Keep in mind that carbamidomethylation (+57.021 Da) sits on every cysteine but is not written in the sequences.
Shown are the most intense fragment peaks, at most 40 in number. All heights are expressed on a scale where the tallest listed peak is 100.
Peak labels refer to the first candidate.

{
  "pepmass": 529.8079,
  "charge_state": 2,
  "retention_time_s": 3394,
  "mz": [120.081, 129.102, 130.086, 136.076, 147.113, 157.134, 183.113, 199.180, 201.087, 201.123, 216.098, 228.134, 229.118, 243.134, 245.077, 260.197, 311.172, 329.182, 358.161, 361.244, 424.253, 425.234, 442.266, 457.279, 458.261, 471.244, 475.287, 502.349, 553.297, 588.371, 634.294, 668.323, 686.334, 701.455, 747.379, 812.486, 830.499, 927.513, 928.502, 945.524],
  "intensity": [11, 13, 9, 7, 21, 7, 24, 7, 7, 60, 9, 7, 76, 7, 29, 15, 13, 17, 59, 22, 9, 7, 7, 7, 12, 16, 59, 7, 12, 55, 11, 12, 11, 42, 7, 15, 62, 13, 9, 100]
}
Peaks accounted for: y1-H2O 129.102 | y1-NH3 130.086 | y1 147.113 | a2 201.123 | internal NT 216.098 | internal IN 228.134 | b2 229.118 | internal EL 243.134 | internal DE 245.077 | y2 260.197 | internal INT-H2O 311.172 | internal INT 329.182 | b3 358.161 | y3 361.244 | internal LINT 442.266 | y4-H2O 457.279 | y4-NH3 458.261 | b4 471.244 | y4 475.287 | y5 588.371 | y6 701.455 | y7-H2O 812.486 | y7 830.499 | y8-H2O 927.513 | y8-NH3 928.502 | y8 945.524
Top candidate: IDELINTIK (firm)
Chemical formula: C47H83N11O16 | Calculated mass: 1057.6019 Da | Mass error: -0.6 ppm | Order taken from the database: none

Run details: Enzyme: trypsin. Which instrument and fragmentation? Orbitrap Exploris 480 and HCD.